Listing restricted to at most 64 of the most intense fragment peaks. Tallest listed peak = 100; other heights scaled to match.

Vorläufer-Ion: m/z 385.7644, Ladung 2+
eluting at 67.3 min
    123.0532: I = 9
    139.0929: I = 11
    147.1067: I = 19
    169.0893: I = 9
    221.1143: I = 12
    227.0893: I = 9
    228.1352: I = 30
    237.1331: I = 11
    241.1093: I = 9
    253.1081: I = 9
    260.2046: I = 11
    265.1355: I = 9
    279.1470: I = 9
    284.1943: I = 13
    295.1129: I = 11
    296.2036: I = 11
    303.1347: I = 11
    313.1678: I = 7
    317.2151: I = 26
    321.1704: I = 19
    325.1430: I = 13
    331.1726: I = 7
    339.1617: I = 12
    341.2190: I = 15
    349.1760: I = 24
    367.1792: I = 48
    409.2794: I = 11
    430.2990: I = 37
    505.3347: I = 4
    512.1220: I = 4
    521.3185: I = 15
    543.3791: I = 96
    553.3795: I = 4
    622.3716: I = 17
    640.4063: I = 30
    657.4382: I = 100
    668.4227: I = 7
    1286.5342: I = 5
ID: LNLIVAK, about even, 60% or LNLIGIK, less likely, 30%
Measured neutral mass: 769.514 Da
What each peak is for the leading candidate: 228.1352: b2 | 317.2151: y3 | 341.2190: b3 | 430.2990: y4 | 543.3791: y5 | 553.3795: b5 | 640.4063: y6-NH3 | 657.4382: y6

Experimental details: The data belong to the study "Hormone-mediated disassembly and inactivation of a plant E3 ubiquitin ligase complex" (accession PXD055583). Sample origin: Arabidopsis thaliana. Digestion protease: trypsin. Which instrument? TripleTOF 5600.